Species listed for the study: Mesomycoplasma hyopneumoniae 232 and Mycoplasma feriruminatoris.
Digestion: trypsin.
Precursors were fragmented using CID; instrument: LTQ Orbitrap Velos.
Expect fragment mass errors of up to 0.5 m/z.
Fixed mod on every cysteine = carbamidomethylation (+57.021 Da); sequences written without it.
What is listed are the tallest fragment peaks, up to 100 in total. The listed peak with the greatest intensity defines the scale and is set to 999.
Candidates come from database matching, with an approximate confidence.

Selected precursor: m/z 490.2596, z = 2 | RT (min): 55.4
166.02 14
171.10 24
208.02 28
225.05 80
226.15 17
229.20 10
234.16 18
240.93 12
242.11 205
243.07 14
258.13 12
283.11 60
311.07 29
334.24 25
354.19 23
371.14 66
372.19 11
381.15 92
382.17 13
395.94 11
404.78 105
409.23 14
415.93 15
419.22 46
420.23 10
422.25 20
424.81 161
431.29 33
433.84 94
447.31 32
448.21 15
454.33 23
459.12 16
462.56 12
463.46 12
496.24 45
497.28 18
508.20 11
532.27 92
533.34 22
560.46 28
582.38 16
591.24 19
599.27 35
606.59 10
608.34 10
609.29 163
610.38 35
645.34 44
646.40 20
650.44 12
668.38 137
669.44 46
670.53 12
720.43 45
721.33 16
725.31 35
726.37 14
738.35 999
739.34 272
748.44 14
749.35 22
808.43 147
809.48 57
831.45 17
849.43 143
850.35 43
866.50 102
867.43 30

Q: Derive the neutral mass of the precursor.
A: 978.505 Da = 2 × (m/z − 1.00728).

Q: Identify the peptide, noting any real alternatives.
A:
* IQELDFSK (0.99)

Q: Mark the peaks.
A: y(3) 381.15; y(4) 496.24; y(5) 609.29; y(6) 738.35; y(7) 866.50; y(7)²⁺ 433.84; b(2) 242.11; b(3) 371.14; b(5) 599.27; y(6)-H2O 720.43; y(7)-NH3 849.43; y(7)-H2O²⁺ 424.81; b(2)-NH3 225.05; b(3)-NH3 354.19; b(3) M+1 372.19; y(3) M+1 382.17; y(4) M+1 497.28; y(5) M+1 610.38; y(6) M+1 739.34; y(7)-NH3 M+1 850.35; y(7) M+1 867.43

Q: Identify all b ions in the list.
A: b2, b3 and b5.